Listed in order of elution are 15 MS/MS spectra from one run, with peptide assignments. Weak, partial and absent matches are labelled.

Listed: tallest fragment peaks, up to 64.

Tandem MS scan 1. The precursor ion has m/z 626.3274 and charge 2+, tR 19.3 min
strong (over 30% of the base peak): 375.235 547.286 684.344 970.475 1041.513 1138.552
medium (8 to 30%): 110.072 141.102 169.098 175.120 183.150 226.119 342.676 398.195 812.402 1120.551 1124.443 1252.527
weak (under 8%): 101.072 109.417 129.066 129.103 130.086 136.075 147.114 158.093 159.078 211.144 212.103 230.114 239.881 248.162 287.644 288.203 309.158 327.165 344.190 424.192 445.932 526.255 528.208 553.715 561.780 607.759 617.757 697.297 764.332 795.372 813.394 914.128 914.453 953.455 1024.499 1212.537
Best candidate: IPAGTQHGDSIR - very high
Modified residues: none | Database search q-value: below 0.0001 | Order taken from the database: G4-T5, G8-D9
Interpreted peaks:
101.072: Imm-Q
110.072: Imm-H
129.066: internal AG
141.102: internal PA-CO
158.093: y1-NH3
159.078: internal GT
169.098: internal PA
175.120: y1
183.150: a2
211.144: b2
212.103: internal TQ-H2O
226.119: internal PAG
230.114: internal TQ
288.203: y2
327.165: internal PAGT
342.676: y6^2
375.235: y3
398.195: y7-NH3^2
424.192: internal GTQH
547.286: y5
684.344: y6
795.372: y7-NH3
812.402: y7
953.455: y9-NH3
970.475: y9
1041.513: y10
1120.551: y11-H2O
1138.552: y11

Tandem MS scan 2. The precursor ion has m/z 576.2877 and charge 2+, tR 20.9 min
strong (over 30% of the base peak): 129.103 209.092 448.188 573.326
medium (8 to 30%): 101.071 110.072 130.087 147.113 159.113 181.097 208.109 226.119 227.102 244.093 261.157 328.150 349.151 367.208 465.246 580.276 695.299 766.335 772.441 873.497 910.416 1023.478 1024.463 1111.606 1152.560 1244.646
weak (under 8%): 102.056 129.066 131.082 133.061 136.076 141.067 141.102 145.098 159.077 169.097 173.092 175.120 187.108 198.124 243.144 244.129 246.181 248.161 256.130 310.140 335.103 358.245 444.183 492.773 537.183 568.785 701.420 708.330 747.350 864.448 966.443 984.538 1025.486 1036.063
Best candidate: KGSIALC[+57.0215]SC[+57.0215]R - high
Modified residues: carbamidomethylation on C7 and carbamidomethylation on C9 | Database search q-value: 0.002 | Order taken from the database: S3-I4, L6-C9
Interpreted peaks:
169.097: b2-NH3
175.120: y1
256.130: b3-NH3
695.299: y5
766.335: y6
966.443: y8
1023.478: y9

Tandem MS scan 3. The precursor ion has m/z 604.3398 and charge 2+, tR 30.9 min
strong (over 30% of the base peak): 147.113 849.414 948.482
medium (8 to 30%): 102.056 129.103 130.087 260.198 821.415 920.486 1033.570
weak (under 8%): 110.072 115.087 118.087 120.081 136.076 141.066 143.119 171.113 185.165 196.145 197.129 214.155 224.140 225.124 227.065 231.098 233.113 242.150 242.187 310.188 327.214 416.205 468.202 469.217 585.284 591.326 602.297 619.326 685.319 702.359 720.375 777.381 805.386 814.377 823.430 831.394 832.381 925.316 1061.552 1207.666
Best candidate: GIRYETEVIK - very high
Modified residues: none | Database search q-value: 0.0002 | Order taken from the database: G1-I2, Y4-E5
Interpreted peaks:
102.056: Imm-E
129.103: y1-H2O
130.087: y1-NH3
136.076: Imm-Y
143.119: a2
147.113: y1
171.113: b2
231.098: internal ET
242.187: y2-H2O
260.198: y2
310.188: b3-NH3
327.214: b3
416.205: b7-H2O^2
591.326: a5
602.297: b5-NH3
619.326: b5
702.359: b6-H2O
720.375: b6
821.415: a7
831.394: b7-H2O
832.381: b7-NH3
849.414: b7
920.486: a8
948.482: b8
1207.666: prec

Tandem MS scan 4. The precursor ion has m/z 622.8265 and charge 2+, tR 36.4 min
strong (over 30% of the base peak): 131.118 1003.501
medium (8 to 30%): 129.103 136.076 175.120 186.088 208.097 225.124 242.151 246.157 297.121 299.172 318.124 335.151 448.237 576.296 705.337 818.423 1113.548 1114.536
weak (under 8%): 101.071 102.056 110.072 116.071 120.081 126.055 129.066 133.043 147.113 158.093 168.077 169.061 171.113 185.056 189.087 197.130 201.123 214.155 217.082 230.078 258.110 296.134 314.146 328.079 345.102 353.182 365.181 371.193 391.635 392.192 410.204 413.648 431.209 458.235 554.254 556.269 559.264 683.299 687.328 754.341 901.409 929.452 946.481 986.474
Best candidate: LQGQLEQLC[+57.0215]R - very high
Modified residues: carbamidomethylation on C9 | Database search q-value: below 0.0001 | Order taken from the database: L1-Q2
Interpreted peaks:
101.071: Imm-Q
102.056: Imm-E
133.043: Imm-C(cam)
158.093: y1-NH3
175.120: y1
186.088: internal QG
214.155: a2
225.124: b2-NH3
242.151: b2
258.110: internal EQ
299.172: b3
314.146: internal QGQ
318.124: y2-NH3
335.151: y2
353.182: internal QLE-H2O
371.193: internal QLE
410.204: b4-NH3
431.209: y3-NH3
448.237: y3
559.264: y4-NH3
576.296: y4
687.328: y5-H2O
705.337: y5
818.423: y6
929.452: y7-NH3
946.481: y7
986.474: y8-NH3
1003.501: y8
1113.548: y9-H2O
1114.536: y9-NH3
Probably co-isolated: DNDFAEESYR (2+), giving b2 230.078, b3 345.102, y5 683.299, y6 754.341, y7 901.409

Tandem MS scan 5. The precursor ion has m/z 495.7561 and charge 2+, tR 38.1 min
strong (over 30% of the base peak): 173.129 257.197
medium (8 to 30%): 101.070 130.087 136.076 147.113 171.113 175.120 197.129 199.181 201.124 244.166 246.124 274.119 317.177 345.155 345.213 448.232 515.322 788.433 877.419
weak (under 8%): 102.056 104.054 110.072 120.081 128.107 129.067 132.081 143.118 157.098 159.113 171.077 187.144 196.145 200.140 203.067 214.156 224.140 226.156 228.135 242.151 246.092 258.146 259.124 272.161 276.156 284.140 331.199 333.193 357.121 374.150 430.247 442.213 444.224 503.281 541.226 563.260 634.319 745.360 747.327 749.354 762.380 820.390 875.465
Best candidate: IGASVDWSR - high
Modified residues: none | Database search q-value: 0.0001 | Order taken from the database: S4-V5, W7-S8
Interpreted peaks:
143.118: a2
171.113: b2
175.120: y1
214.156: a3
224.140: b3-H2O
242.151: b3
448.232: y3
563.260: y4
749.354: y6
820.390: y7
877.419: y8

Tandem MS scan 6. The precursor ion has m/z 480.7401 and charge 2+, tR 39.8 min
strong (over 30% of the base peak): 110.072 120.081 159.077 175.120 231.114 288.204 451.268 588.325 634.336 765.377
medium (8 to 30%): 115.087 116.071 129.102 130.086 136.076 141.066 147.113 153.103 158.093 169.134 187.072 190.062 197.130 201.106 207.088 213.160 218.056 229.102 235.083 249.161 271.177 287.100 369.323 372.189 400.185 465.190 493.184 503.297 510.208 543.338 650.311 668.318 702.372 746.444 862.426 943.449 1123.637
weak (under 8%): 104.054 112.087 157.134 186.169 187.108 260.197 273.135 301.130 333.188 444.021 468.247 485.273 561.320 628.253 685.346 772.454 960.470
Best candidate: [-17.0265]-QFNHYIR - very high
Modified residues: cyclisation to pyroglutamate on the N-terminus | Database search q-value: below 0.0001 | Order taken from the database: Q1-F2
Interpreted peaks:
110.072: Imm-H
112.087: Imm-R-NH3
120.081: Imm-F
136.076: Imm-Y
158.093: y1-NH3
175.120: y1
231.114: a2
271.177: y2-NH3
273.135: internal HY-CO
288.204: y2
301.130: internal HY
451.268: y3
493.184: b4-NH3
510.208: b4
588.325: y4
685.346: y5-NH3
702.372: y5
960.470: prec

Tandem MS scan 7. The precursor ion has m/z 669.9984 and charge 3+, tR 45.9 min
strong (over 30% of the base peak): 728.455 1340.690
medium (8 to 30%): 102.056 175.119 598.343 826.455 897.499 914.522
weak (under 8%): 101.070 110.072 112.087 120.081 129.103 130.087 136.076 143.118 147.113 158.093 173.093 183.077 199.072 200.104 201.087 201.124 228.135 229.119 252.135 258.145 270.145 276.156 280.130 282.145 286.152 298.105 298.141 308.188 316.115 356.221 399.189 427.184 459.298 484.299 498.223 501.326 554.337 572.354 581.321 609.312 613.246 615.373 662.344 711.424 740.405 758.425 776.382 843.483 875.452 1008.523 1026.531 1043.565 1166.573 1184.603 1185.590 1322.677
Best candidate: KC[+57.0215]IVTC[+57.0215]EELVTEEEIR - low
Interpreted peaks:
102.056: Imm-E
112.087: Imm-R-NH3
158.093: y1-NH3
175.119: y1
776.382: y6
875.452: y7

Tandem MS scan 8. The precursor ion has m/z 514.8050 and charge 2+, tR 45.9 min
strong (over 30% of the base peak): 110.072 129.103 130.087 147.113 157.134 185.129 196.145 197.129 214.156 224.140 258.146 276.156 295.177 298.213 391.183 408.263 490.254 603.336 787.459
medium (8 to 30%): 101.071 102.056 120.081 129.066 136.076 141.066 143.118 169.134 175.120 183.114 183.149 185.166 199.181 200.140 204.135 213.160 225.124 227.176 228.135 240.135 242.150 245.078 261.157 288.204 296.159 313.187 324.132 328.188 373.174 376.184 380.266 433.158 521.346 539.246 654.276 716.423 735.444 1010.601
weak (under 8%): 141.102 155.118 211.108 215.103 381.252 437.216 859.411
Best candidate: QLALLVDEK - very high
Modified residues: none | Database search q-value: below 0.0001 | Order taken from the database: Q1-L2
Interpreted peaks:
101.071: a1
102.056: Imm-E
129.103: y1-H2O
130.087: y1-NH3
147.113: y1
157.134: internal LA-CO
185.129: internal LA
185.166: internal LV-CO
199.181: internal LL-CO
213.160: internal LV
214.156: a2
215.103: internal VD
224.140: b2-H2O
225.124: b2-NH3
227.176: internal LL
242.150: b2
245.078: internal DE
258.146: y2-H2O
276.156: y2
295.177: b3-H2O
296.159: b3-NH3
298.213: internal LAL
313.187: b3
328.188: internal LVD
373.174: y3-H2O
391.183: y3
408.263: b4-H2O
490.254: y4
521.346: b5-H2O
603.336: y5
716.423: y6
735.444: b7-H2O
787.459: y7

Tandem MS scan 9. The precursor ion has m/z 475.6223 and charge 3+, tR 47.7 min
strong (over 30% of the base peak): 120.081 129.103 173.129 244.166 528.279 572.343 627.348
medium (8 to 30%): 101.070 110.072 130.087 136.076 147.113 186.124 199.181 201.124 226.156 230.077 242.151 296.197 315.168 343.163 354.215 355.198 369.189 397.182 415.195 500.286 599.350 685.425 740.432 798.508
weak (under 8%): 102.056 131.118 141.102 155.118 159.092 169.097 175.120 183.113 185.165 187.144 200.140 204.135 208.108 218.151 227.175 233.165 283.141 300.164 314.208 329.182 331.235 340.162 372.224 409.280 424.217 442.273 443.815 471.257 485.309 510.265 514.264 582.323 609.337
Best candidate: GKGGDIVLLSLQPK - very high
Modified residues: none | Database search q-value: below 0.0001 | Order taken from the database: G1-K2
Interpreted peaks:
101.070: Imm-Q
129.103: y1-H2O
130.087: y1-NH3
147.113: y1
169.097: b2-NH3
173.129: internal LS-CO
183.113: internal LS-H2O
186.124: b2
199.181: internal LL-CO
201.124: internal LS
226.156: y2-H2O
227.175: internal LL
230.077: internal GGD
242.151: internal LQ
244.166: y2
283.141: b4-NH3
296.197: internal LLS-H2O
300.164: b4
314.208: internal LLS
329.182: internal SLQ
343.163: internal GGDI
354.215: y3-H2O
355.198: y3-NH3
372.224: y3
397.182: b5-H2O
415.195: b5
485.309: y4
500.286: a6
510.265: b6-H2O
528.279: b6
572.343: y5
599.350: a7
609.337: b7-H2O
627.348: b7
685.425: y6
740.432: b8
798.508: y7

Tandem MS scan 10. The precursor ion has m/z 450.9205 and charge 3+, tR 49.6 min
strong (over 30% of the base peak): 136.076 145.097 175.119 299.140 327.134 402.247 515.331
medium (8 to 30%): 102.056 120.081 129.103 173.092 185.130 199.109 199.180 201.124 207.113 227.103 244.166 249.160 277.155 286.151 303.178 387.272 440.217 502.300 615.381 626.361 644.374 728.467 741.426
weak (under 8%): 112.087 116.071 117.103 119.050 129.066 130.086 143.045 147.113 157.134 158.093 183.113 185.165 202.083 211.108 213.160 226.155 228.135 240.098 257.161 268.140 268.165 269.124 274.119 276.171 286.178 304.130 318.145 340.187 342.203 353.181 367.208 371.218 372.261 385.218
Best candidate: INSFEQLFKPK - high
Modified residues: none | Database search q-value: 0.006 | Order taken from the database: I1-N2, S3-F8
Interpreted peaks:
102.056: Imm-E
120.081: Imm-F
129.103: y1-H2O
130.086: y1-NH3
147.113: y1
211.108: b2-NH3
226.155: y2-H2O
228.135: b2
244.166: y2
372.261: y3
502.300: y4-NH3
615.381: y5-NH3
Probably co-isolated: YYLATPEIVQR (3+), giving y1 175.119, y2 303.178, b2 327.134, y3 402.247, b3 440.217, y4 515.331, y5 644.374, y6 741.426

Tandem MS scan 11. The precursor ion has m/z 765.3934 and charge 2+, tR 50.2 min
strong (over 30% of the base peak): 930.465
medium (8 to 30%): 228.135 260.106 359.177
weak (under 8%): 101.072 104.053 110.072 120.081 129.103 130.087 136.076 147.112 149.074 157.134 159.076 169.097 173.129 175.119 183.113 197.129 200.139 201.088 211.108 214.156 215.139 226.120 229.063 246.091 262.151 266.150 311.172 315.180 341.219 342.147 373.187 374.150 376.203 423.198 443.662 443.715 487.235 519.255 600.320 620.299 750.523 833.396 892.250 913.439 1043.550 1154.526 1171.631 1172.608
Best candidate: LNMQIPNVTGAESR - very high
Modified residues: none | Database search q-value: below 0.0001 | Order taken from the database: L1-N2, P6-V8, G10-E12
Interpreted peaks:
101.072: Imm-Q
104.053: Imm-M
159.076: internal TG
175.119: y1
200.139: a2
201.088: internal AE
211.108: b2-NH3
228.135: b2
246.091: internal NM
260.106: internal MQ
262.151: y2
311.172: internal PNV
342.147: b3-NH3
359.177: b3
373.187: y3-H2O
374.150: internal NMQ
487.235: b4
519.255: y5
600.320: b5
620.299: y6
913.439: y9-NH3
930.465: y9
1043.550: y10

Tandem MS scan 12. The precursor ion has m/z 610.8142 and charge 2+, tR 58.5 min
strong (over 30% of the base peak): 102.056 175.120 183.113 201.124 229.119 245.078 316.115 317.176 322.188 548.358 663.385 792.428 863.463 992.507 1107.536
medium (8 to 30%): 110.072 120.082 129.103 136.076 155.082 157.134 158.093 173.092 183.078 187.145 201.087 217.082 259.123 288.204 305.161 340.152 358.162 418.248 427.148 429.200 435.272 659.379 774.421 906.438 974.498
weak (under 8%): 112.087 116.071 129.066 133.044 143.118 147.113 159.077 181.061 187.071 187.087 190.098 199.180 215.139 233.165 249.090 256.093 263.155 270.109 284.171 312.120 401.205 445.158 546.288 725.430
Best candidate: LDEAEDLLFR - very high
Modified residues: none | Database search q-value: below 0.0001 | Order taken from the database: none
Interpreted peaks:
102.056: Imm-E
112.087: Imm-R-NH3
120.082: Imm-F
158.093: y1-NH3
173.092: internal EA-CO
175.120: y1
183.078: internal EA-H2O
201.087: internal EA
201.124: a2
217.082: internal DE-CO
229.119: b2
245.078: internal DE
305.161: y2-NH3
316.115: internal DEA
322.188: y2
340.152: b3-H2O
358.162: b3
401.205: a4
418.248: y3-NH3
429.200: b4
435.272: y3
445.158: internal DEAE
548.358: y4
663.385: y5
774.421: y6-H2O
792.428: y6
863.463: y7
974.498: y8-H2O
992.507: y8
1107.536: y9

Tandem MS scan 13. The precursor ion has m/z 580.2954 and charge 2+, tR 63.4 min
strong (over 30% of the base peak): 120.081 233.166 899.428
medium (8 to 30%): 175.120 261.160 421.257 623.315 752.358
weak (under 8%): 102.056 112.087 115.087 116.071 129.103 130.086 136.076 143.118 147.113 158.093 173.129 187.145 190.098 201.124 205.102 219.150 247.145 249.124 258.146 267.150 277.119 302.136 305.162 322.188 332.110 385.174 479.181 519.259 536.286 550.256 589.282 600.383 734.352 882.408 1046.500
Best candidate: LFFESDVFR - very high
Modified residues: none | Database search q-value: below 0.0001 | Order taken from the database: none
Interpreted peaks:
102.056: Imm-E
112.087: Imm-R-NH3
120.081: Imm-F
158.093: y1-NH3
175.120: y1
219.150: internal VF-CO
233.166: a2
247.145: internal VF
249.124: internal FE-CO
261.160: b2
277.119: internal FE
302.136: internal SDV
305.162: y2-NH3
322.188: y2
332.110: internal ESD
421.257: y3
479.181: internal FESD
519.259: b4-H2O
536.286: y4
623.315: y5
734.352: y6-H2O
752.358: y6
882.408: y7-NH3
899.428: y7
1046.500: y8

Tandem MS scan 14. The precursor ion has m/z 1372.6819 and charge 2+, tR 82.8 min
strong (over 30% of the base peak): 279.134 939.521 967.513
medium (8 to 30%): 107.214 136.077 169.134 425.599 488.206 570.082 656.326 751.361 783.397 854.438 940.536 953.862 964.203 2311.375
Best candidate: SDREPVVAIPVYYLDAYGNITEPY - low
Interpreted peaks:
136.077: Imm-Y
279.134: y2
488.206: b4
751.361: internal PVYYLD
783.397: b7
854.438: b8
939.521: a9
967.513: b9

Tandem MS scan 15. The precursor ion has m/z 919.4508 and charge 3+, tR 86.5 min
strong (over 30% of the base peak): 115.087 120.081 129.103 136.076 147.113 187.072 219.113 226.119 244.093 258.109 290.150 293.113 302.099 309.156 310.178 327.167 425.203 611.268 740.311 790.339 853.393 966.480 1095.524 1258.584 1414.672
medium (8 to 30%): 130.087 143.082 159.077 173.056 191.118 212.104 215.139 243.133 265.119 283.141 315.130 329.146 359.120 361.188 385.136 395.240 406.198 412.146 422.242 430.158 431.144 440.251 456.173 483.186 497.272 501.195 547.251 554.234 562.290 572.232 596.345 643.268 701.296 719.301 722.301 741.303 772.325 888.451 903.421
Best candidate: GDADAAAFAIPQTIGVYELLEGEDYK - very high
Modified residues: none | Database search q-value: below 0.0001 | Order taken from the database: G1-D2, P11-I14, G15-V16, G22-E23
Interpreted peaks:
115.087: internal AA-CO
120.081: Imm-F
129.103: y1-H2O
130.087: y1-NH3
136.076: Imm-Y
143.082: internal AA
147.113: y1
159.077: internal DA-CO
173.056: b2
187.072: internal DA
191.118: internal AF-CO
215.139: internal TI
219.113: internal AF
226.119: internal PQ
243.133: internal EL
244.093: b3
258.109: internal ADA
265.119: internal YE-CO
290.150: internal AAF
293.113: internal YE
302.099: internal DAD
309.156: internal PQT-H2O
310.178: y2
327.167: internal PQT
329.146: internal ADAA
359.120: b4
361.188: internal AAAF
406.198: internal YEL
412.146: b5-H2O
425.203: y3
430.158: b5
431.144: internal EGED
440.251: internal IPQT
483.186: b6-H2O
497.272: internal PQTIG
501.195: b6
572.232: b7
596.345: internal PQTIGV
611.268: y5
701.296: b8-H2O
719.301: b8
722.301: y6-H2O
740.311: y6
772.325: b9-H2O
790.339: b9
853.393: y7
903.421: b10
966.480: y8
1095.524: y9
1258.584: y10
1414.672: y12

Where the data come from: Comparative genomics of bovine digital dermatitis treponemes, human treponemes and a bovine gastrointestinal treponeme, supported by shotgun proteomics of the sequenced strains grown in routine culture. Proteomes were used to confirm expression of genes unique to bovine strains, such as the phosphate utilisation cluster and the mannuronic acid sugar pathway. Recorded for this sample: material: cell pellet. Digestion protease: trypsin. MS/MS acquired on Q Exactive.